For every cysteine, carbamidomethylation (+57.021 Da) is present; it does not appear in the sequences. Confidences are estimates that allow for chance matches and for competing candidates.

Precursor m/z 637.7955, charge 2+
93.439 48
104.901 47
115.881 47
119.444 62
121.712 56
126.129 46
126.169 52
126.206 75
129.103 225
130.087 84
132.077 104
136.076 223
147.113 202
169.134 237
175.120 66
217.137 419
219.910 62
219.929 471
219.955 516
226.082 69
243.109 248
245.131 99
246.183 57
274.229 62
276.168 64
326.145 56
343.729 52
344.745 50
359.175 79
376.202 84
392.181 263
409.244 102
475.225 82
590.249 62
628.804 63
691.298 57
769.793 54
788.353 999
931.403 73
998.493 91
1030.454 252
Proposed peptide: IMNQPTDENGR
How sure: 99%
Modified residues: none | Chemical formula: C50H83N17O20S | Calculated mass: 1273.5721 Da | Mass error: +3.4 ppm | Explained intensity: 35% | Bond coverage: 7 of 10 | From protein: RH64870p (Ucp4A, Q9VX14) | Position in protein: 273-283 | Neutral mass: 1273.576 Da | Order not shown by the fragments: I1-M2, E8-G10
Fragment ions: 175.12 -> y1, 475.23 -> y4, 590.25 -> y5, 691.30 -> y6, 788.35 -> y7, 1030.45 -> y9, 245.13 -> b2, 359.18 -> b3, 217.14 -> a2

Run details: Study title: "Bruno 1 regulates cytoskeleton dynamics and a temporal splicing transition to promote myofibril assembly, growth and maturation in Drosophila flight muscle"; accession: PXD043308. Organism of origin: Drosophila melanogaster. The sample: material: flight muscle. Protease used: trypsin. Fragment spectra were generated by HCD and measured on Q Exactive HF.